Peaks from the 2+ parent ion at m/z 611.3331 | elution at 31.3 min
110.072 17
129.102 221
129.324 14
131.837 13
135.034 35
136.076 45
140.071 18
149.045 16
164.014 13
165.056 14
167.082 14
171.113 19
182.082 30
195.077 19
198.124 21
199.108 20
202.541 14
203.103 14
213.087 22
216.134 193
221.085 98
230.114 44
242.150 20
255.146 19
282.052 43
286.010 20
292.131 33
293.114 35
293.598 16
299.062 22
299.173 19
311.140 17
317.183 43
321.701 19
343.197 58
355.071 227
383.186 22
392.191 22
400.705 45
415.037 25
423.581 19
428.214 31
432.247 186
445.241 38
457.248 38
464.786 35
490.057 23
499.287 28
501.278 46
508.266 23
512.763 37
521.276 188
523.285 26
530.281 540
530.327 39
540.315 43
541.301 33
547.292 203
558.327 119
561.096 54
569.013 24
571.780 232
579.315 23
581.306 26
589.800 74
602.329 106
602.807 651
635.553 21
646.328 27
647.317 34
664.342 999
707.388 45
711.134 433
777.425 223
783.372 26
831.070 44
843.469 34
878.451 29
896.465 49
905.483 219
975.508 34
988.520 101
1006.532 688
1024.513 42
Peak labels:
182.082: y1 +Y
664.342: y5
777.425: y6 +I
905.483: y7 +Q
1006.532: y8 +T
216.134: b2 +SK
317.183: b3 +T
445.241: b4 +Q
558.327: b5 +I
646.328: y5-H2O
647.317: y5-NH3
988.520: y8-H2O
198.124: b2-H2O
199.108: b2-NH3
299.173: b3-H2O
428.214: b4-NH3
540.315: b5-H2O
541.301: b5-NH3
530.327: a5
602.329: precursor-H2O++
230.114: internal TQ
242.150: internal QI
343.197: internal TQI
136.076: Y immonium
Putative peptide: SKTQIPTQRY
Posterior probability: 99%
Close rivals: none
Modifications: none
Formula: C53H88N16O17
Calculated mass: 1220.6513 Da
Share of listed intensity explained: 42%
Backbone bonds with an ion: 5 of 9
From protein: Proteasome subunit alpha type-1 (PSMA1, P25786)
Stretches of unproven order: S1-K2, P6-R9

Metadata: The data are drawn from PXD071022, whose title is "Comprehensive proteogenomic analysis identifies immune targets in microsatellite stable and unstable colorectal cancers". organism=Homo sapiens. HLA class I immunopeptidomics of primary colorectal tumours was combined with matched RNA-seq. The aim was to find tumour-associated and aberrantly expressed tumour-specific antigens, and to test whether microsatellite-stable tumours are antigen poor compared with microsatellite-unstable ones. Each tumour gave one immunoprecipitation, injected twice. Sample conditions: material: primary tumor tissue (colon); clinical group: colorectal adenocarcinoma; extract: HLA class I peptides (W6/32 immunoprecipitation). These peptides were analyzed without prior protease digestion. Source instrument: Orbitrap Ascend.